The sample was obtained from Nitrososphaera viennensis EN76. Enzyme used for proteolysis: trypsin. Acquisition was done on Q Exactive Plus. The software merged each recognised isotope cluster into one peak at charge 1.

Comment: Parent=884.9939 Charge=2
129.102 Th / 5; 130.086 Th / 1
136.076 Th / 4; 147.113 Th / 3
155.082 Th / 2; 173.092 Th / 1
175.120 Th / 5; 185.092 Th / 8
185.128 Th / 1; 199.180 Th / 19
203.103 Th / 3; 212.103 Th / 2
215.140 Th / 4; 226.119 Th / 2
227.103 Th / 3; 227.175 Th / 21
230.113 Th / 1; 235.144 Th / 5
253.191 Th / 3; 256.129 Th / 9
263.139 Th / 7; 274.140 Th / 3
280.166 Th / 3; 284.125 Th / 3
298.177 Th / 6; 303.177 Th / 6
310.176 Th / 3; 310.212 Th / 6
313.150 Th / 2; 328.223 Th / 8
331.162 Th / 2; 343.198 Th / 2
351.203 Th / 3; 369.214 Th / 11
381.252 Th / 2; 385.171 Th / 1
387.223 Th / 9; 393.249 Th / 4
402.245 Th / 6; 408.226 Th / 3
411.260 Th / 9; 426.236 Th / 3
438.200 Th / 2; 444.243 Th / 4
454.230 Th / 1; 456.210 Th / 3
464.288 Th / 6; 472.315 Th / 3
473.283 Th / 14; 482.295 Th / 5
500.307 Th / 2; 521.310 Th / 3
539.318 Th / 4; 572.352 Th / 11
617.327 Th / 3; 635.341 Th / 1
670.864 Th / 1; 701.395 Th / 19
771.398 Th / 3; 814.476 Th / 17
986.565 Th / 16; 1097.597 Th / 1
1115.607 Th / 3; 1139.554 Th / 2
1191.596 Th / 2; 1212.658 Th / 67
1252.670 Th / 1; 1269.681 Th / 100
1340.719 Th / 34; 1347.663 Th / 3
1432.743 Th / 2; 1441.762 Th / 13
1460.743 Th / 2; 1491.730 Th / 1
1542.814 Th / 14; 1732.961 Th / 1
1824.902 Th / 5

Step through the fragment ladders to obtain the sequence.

Precursor at m/z 884.9939 and 2+, hence neutral mass 1767.973 Da.

We read the y series from the C-terminus, starting from water plus a proton (19.018):
y1 175.120: +156.102 = R
y2 303.177: +128.057 = Q
y3 402.245: +99.068 = V
y4 473.283: +71.038 = A
y5 572.352: +99.069 = V
y6 701.395: +129.043 = E
y7 814.476: +113.081 = L/I
y9 986.565: +172.089 = a gap that may be A + T (this step gives no order)
y10 1115.607: +129.042 = E
y11 1212.658: +97.051 = P
y12 1269.681: +57.023 = G
y13 1340.719: +71.038 = A
y14 1441.762: +101.043 = T
y15 1542.814: +101.052 = T
Mass difference, last y ion to MH+: 226.17 = a gap consistent with L/I + L/I

Beginning at a proton (1.007), read the b ions from the N-terminus:
b2 227.175: +226.168 = a gap consistent with L/I + L/I
b3 328.223: +101.048 = T
b5 500.307: +172.084 = a gap that may be A + T (this step gives no order)

Partial sequence: (226.168 Da)TTAGPE(172.089 Da)LEVAVQR. Each L may be isoleucine.

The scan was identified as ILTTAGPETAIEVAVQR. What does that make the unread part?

Gap 226.168 -> IL (226.168)
Gap 172.089 -> TA (172.085)
Calculated mass 1767.973 Da; observed 1767.973 Da.

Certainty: 99%
Marked peaks: y_12 at 1269.681, y_11 at 1212.658, y_13 at 1340.719, b_2 at 227.175, a_2 at 199.180, y_6 at 701.395, y_7 at 814.476, y_9 at 986.565, y_15 at 1542.814, y_4 at 473.283, y_14 at 1441.762, y_5 at 572.352, b_4-H2O at 411.260, internal-LTTA at 387.223, internal-TTA-H2O at 256.129, internal-TT-H2O at 185.092, b_3 at 328.223, y_3 at 402.245, b_3-H2O at 310.212, y_2 at 303.177, b_5-H2O at 482.295, y_1 at 175.120, b_6-H2O at 539.318, internal-LT at 215.140, internal-GPE at 284.125, internal-TTA at 274.140, internal-TT at 203.103, y_10 at 1115.607, a_5 at 472.315, internal-PE at 227.103, internal-TTAG at 331.162, internal-AGP at 226.119, b_5 at 500.307, internal-TAG-H2O at 212.103, internal-GP at 155.082, internal-AI at 185.128, internal-TA at 173.092, y_12 2+ at 635.341, internal-TAG at 230.113, internal-GPET at 385.171, y_13 2+ at 670.864, y_10-H2O at 1097.597